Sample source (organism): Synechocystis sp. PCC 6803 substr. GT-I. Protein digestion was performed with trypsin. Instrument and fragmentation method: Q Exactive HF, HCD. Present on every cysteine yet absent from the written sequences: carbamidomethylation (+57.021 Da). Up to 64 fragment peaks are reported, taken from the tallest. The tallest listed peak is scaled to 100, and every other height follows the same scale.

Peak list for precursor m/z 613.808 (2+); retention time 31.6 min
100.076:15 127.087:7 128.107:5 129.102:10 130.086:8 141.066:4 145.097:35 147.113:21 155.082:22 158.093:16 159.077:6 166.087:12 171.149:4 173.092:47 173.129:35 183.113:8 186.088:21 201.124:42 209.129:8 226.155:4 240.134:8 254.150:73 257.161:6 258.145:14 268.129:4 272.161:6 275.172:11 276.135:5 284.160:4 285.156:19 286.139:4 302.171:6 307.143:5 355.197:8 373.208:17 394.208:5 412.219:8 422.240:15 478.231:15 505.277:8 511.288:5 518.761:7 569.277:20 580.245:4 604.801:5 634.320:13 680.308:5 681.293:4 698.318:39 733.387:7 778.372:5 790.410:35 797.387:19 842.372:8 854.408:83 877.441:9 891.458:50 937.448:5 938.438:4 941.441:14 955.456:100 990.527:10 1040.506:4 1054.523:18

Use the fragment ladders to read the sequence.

The precursor appears at m/z 613.808 with charge 2+; its neutral mass is 1225.601 Da.

Starting from water plus a proton (19.018), the y series reads from the C-terminus:
y1 147.113: +128.095 = K
y2 275.172: +128.059 = Q
y3 422.240: +147.068 = F
y4 569.277: +147.037 = M(+15.99)
y5 698.318: +129.041 = E
y6 797.387: +99.069 = V
y7 854.408: +57.021 = G
y8 955.456: +101.048 = T
y9 1054.523: +99.067 = V
Subtracting the last y ion from MH+: 172.09 = a gap that may be A + T (this step gives no order)

Take a proton (1.007) as the start and read the b series from the N-terminus:
b2 173.092: +172.085 = a gap that may be A + T (this step gives no order)
b3 272.161: +99.069 = V
b4 373.208: +101.047 = T

Reading, N- to C-terminus: {172.085}VTGVEM(+15.99)FQK (unresolved stretches are given as masses).

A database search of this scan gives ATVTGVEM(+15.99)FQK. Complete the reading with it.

172.085 Da is AT, whose residues add up to 172.085.
The whole peptide comes to 1225.601 Da, against 1225.601 measured.

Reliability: 0.99
Peak labels:
147.113 y1
275.172 y2
422.240 y3
569.277 y4
698.318 y5
797.387 y6
854.408 y7
955.456 y8
478.231 y8(2+)
1054.523 y9
173.092 b2
272.161 b3
373.208 b4
129.102 y1-H2O
130.086 y1-NH3
257.161 y2-H2O
258.145 y2-NH3
505.277 y4-CH4SO
634.320 y5-CH4SO
680.308 y5-H2O
681.293 y5-NH3
733.387 y6-CH4SO
790.410 y7-CH4SO
891.458 y8-CH4SO
937.448 y8-H2O
938.438 y8-NH3
990.527 y9-CH4SO
518.761 y9-H2O(2+)
155.082 b2-H2O
254.150 b3-H2O
355.197 b4-H2O
412.219 b5-H2O
511.288 b6-H2O
145.097 a2
604.801 prec-H2O(2+)
141.066 internal TG-H2O
159.077 internal TG
173.129 internal TV-CO
183.113 internal TV-H2O
201.124 internal TV
268.129 internal GVE-H2O
276.135 internal FQ
284.160 internal TVT-H2O
286.139 internal GVE
302.171 internal TVT